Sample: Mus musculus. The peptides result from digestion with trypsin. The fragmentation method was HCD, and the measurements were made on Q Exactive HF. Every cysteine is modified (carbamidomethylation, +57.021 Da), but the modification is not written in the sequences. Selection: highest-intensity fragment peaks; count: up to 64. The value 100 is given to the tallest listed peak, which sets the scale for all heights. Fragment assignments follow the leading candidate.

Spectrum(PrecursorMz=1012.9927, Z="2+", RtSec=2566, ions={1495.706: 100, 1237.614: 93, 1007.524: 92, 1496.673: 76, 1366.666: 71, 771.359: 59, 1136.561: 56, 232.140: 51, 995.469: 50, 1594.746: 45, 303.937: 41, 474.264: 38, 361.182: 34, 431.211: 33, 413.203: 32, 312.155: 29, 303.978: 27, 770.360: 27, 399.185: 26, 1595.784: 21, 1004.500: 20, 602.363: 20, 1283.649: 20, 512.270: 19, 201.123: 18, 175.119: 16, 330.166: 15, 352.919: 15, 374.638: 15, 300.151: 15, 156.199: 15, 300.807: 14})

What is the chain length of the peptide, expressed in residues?
Peptide length = 18 residues.

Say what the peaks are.
y_1 at 175.119; y_2 at 232.140; y_3 at 361.182; y_4 at 474.264; y_5 at 602.363; y_9 at 1007.524; y_10 at 1136.561; y_11 at 1237.614; y_12 at 1366.666; y_13 at 1495.706; y_14 at 1594.746; b_2 at 201.123; b_3 at 330.166; b_4 at 431.211; b_3-H2O at 312.155; b_4-H2O at 413.203; b_5-H2O at 512.270; b_7-H2O at 770.360

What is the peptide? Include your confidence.
LSETVEETEGNSFKLEGR
Estimated confidence: 0.99

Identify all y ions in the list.
y1, y2, y3, y4, y5, y9, y10, y11, y12, y13 and y14.

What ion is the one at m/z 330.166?
It is b_3 at m/z 330.166: the first 3 residues (LSE), charge 1+.